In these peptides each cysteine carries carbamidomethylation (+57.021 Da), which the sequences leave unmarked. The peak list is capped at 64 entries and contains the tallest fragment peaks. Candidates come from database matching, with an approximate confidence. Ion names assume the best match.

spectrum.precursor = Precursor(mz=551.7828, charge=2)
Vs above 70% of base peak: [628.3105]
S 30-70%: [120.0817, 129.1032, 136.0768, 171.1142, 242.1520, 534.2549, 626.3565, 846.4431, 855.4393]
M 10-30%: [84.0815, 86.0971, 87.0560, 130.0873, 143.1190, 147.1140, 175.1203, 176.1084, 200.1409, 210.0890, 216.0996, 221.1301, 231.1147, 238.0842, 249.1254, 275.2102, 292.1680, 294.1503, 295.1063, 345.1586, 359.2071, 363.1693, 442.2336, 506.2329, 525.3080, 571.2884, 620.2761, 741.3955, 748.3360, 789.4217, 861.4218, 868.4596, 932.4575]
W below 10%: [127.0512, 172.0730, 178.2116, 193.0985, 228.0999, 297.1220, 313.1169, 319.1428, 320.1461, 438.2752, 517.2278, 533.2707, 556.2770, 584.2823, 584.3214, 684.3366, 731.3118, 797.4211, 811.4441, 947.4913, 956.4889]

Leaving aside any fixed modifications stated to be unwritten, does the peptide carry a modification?
Yes, specifically oxidation on M9.

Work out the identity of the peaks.
immonium K-NH3	84.0815
immonium L/I	86.0971
immonium N	87.0560
y1-H2O	129.1032
y1-NH3	130.0873
a2	143.1190
y1	147.1140
b2	171.1142
b3	242.1520
y2	294.1503
y4-CH4SO	442.2336
y4	506.2329
y5-CH4SO	556.2770
y5	620.2761
y6-CH4SO	684.3366
y6-NH3	731.3118
y6	748.3360
y7-CH4SO	797.4211
y7	861.4218
y8-CH4SO	868.4596
y8	932.4575

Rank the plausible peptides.
1. VAALQNPDM(+15.99)K - almost certain, 99%

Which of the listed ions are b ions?
b2 and b3.